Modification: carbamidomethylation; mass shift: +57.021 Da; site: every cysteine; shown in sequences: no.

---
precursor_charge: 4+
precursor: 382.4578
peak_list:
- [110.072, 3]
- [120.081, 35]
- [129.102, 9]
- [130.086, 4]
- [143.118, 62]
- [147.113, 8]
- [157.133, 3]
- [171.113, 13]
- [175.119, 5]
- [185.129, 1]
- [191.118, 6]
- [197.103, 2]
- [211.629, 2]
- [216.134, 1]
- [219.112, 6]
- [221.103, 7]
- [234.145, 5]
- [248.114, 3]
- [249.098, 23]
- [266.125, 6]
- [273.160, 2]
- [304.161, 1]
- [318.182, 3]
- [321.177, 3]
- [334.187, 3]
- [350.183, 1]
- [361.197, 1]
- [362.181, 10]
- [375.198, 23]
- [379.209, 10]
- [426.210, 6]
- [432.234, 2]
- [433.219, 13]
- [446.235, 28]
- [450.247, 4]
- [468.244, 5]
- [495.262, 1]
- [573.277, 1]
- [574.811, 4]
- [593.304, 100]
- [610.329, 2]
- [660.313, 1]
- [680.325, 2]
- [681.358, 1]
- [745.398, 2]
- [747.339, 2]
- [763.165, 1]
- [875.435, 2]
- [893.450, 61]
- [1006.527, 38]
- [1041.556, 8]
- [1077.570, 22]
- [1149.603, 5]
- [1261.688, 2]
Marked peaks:
mz,ion
147.113,y1
234.145,y2
321.177,y3
468.244,y4
680.325,y6
893.450,y8
1006.527,y9
1077.570,y10
574.811,y11^2
1261.688,y12
266.125,b2
379.209,b3
450.247,b4
129.102,y1-H2O
130.086,y1-NH3
216.134,y2-H2O
875.435,y8-H2O
495.262,y9-NH3^2
248.114,b2-H2O
249.098,b2-NH3
361.197,b3-H2O
362.181,b3-NH3
432.234,b4-H2O
433.219,b4-NH3
1041.556,b10-H2O
143.118,internal-LG-CO
157.133,internal-IA-CO
171.113,internal-LG
185.129,internal-IA
426.210,internal-GRPD
110.072,Imm-H
120.081,Imm-F
Potential peptides:
1. QHIAALGRPDFSSK 99%
Formula: C67H107N21O20; Mass error: +1.3 ppm; Matched intensity: 64%; Bond coverage: 10 of 13; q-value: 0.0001; Protein match: Ribonuclease E (rne, P21513); Taxon: Escherichia coli

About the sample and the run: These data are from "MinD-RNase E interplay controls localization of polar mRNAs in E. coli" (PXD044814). Sample origin: Escherichia coli. Conditions of this sample: strain: chi1488 (minicell-producing); material: minicells (cell poles); extract: anti-GFP pull-down of MS2-GFP-bound RNA, on-bead tryptic digest. Proteolysis: trypsin. The measurements were made on Q Exactive Plus. The software merged each recognised isotope cluster into one peak at charge 1.